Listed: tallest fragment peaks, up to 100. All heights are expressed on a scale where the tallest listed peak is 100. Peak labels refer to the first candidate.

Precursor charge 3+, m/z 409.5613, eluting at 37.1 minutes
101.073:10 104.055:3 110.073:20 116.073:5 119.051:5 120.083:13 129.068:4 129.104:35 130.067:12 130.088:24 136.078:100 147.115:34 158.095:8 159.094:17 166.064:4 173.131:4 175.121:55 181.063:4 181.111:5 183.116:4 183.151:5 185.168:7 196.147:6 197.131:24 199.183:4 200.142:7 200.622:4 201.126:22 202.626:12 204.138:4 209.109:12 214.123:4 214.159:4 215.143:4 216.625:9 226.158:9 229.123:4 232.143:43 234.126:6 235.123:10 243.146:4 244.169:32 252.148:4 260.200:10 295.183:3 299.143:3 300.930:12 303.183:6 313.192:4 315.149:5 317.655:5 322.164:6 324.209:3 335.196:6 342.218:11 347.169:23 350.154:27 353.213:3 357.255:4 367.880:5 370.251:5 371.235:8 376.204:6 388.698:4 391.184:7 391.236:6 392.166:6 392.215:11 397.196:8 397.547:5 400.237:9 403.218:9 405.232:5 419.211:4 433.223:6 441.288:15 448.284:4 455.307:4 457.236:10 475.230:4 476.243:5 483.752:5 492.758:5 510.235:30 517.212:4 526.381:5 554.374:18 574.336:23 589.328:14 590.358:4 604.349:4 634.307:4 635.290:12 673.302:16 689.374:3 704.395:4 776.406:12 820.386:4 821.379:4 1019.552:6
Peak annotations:
  175.121 y1
  232.143 y2
  347.169 y3
  510.235 y4
  673.302 y5
  243.146 b2
  342.218 b3
  441.288 b4
  554.374 b5
  158.095 y1-NH3
  324.209 b3-H2O
  526.381 a5
  313.192 int(NVV)
  136.078 imm Y
Putative peptide: KNVVLYYDGR
Reliability: 0.99
Modified residues: none
Elemental formula: C56H87N15O16
Calculated mass: 1225.6455 Da
Matched intensity: 32%
Stretches of unproven order: K1-N2

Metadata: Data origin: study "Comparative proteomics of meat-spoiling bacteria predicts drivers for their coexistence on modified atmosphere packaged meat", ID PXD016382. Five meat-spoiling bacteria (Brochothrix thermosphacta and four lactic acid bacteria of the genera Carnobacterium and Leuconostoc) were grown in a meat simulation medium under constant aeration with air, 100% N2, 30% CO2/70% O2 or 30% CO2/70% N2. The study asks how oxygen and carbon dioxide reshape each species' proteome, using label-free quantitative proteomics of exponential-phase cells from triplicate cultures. Experimental condition: material: bacterial cells; medium: meat simulation medium; time: exponential growth phase. Enzymatic digestion was performed using trypsin. The measurements used Q Exactive HF-X as the mass spectrometer and HCD for fragmentation.